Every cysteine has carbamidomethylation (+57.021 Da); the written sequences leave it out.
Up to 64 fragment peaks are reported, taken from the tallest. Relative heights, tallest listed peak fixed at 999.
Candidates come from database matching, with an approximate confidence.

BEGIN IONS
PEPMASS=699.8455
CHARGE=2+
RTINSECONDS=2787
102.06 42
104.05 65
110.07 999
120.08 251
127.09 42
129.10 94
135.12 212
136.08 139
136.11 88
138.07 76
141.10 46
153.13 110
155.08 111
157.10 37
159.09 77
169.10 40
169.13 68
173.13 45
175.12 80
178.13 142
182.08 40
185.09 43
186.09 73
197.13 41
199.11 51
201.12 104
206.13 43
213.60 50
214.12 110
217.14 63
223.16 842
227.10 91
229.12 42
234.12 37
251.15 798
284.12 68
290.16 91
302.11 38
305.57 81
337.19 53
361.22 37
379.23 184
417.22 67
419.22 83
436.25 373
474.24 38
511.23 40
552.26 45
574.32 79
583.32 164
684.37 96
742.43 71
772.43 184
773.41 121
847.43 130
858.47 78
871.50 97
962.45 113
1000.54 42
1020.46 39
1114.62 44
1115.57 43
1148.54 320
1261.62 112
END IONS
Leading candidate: HLWDYTFGPEK[Label:13C(6)] [secure]
Modified residues: a heavy SILAC label on K11
Chemical formula: C61[13C]6H89N15O18
Monoisotopic mass: 1397.6711 Da
Precursor mass error: +3.8 ppm
Bond coverage: 9 of 10
Observed mass: 1397.676 Da
Order not fixed by the main ion series: P9-E10
Assignments: 110.07 = immonium H, 223.16 = a2, 251.15 = b2, 436.25 = y4, 1148.54 = y9, 120.08 = immonium F, 135.12 = y1-H2O, 379.23 = y3, 583.32 = y5, 136.08 = immonium Y, 847.43 = y7, 962.45 = y8, 1261.62 = y10, 155.08 = int. GP, 153.13 = y1, 684.37 = y6, 227.10 = int. PE, 136.11 = y1-NH3, 419.22 = b3-H2O, 159.09 = immonium W, 284.12 = int. GPE, 199.11 = int. PE-CO, 552.26 = b4, 102.06 = immonium E, 127.09 = int. GP-CO, 1020.46 = b8, 302.11 = int. WD, 361.22 = y3-H2O

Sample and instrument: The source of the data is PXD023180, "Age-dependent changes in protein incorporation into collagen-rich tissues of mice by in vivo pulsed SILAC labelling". The specimen is from Mus musculus. Sample conditions: treatment: pulsed SILAC heavy lysine diet. The protease here was trypsin. Note that fragmentation was by HCD.